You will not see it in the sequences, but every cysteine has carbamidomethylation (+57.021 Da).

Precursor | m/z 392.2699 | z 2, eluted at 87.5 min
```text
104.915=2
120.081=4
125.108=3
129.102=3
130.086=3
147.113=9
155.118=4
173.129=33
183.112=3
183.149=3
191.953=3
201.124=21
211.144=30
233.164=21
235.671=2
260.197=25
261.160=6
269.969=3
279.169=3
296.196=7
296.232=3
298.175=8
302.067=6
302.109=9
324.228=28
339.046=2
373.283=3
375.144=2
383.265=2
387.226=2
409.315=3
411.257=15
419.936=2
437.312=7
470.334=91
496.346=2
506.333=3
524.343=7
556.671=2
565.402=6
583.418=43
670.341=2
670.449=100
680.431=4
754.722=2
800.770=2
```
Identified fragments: y1-H2O+ at 129.102, y1-NH3+ at 130.086, y1+ at 147.113, a2+ at 173.129, b2-H2O+ at 183.112, int. LP-CO at 183.149, b2+ at 201.124, int. LP at 211.144, y4++ at 235.671, y2+ at 260.197, b3-H2O+ at 296.196, int. SLP at 298.175, int. LPL at 324.228, y3+ at 373.283, precursor-H2O++ at 383.265, b4+ at 411.257, int. LPLI at 437.312, y4+ at 470.334, a5+ at 496.346, b5-H2O+ at 506.333, b5+ at 524.343, y5+ at 583.418, y6+ at 670.449
Peptide candidates: {"LSLPLIK": 0.99}
Calculated monoisotopic mass: 782.5266 Da
Precursor mass error: -1.7 ppm
Bond coverage: 6 of 6
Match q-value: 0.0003
From protein: Sucrose-6-phosphate hydrolase (BSQ49_00770, A0A3S6QLT4)
Precursor neutral mass: 782.525 Da
Order not shown by the fragments: none

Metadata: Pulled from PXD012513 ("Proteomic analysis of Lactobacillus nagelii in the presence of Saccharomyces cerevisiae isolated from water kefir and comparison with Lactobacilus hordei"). The sample: organism: Liquorilactobacillus hordei; strain: TMW 1.1822; material: whole culture cells; treatment: none (single culture); time: 10 hour; medium: water kefir medium. Enzyme used for proteolysis: trypsin. The fragmentation method was HCD, and the measurements were made on Q Exactive HF.